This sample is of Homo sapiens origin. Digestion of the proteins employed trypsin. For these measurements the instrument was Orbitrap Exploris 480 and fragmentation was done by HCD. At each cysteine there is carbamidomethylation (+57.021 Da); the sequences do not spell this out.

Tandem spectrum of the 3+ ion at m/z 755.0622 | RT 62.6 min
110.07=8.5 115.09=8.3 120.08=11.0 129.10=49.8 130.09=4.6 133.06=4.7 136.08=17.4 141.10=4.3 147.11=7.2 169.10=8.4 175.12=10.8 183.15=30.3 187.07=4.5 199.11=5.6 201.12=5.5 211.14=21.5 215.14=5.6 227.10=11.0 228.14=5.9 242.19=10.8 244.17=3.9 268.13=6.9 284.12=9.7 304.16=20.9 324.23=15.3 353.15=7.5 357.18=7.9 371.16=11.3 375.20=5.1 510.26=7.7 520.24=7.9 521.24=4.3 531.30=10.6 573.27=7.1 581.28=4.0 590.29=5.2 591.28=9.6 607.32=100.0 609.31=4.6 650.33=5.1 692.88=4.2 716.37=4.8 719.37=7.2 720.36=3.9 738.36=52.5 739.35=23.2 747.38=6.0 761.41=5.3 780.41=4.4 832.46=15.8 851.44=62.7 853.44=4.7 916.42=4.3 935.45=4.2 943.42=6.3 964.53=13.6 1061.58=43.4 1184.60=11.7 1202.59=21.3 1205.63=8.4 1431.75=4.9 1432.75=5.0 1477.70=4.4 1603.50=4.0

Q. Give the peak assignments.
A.
175.12: y1 +R
510.26: y4 +AYT
607.32: y5 +P
304.16: y5++
738.36: y6 +M
851.44: y7 +L
964.53: y8 +I
1061.58: y9 +P
531.30: y9++
1205.63: y11 +GS
1431.75: y13 +PE
716.37: y13++
242.19: b2 +LK
761.41: b7
832.46: b8 +A
1202.59: b12
650.33: b13++ +P
590.29: y5-NH3
720.36: y6-H2O
1184.60: b12-H2O
141.10: int. AP-CO
169.10: int. AP
183.15: int. PI-CO
187.07: int. EG
199.11: int. PE-CO
211.14: int. PI
227.10: int. PE
284.12: int. PEG
324.23: int. PIL
357.18: int. PSTA
371.16: int. PEGS
520.24: int. PSTAY
591.28: int. PSTAYA
136.08: Y immonium
1432.75: y13 isotope

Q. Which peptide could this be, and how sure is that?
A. LKPSTAYAPEGSPILMPAYTR
Chance of being right: 99%
Also possible: none found

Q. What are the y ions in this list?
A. y1, y4, y5, y6, y7, y8, y9, y11 and y13.

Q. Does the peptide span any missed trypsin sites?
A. None were missed.

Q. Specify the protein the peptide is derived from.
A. Oxaloacetate tautomerase FAHD1, mitochondrial (FAHD1, Q6P587), residues 43 to 63.

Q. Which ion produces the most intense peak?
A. The signal at m/z 607.32 corresponds to y5, namely the last 5 residues (PAYTR), charge 1+.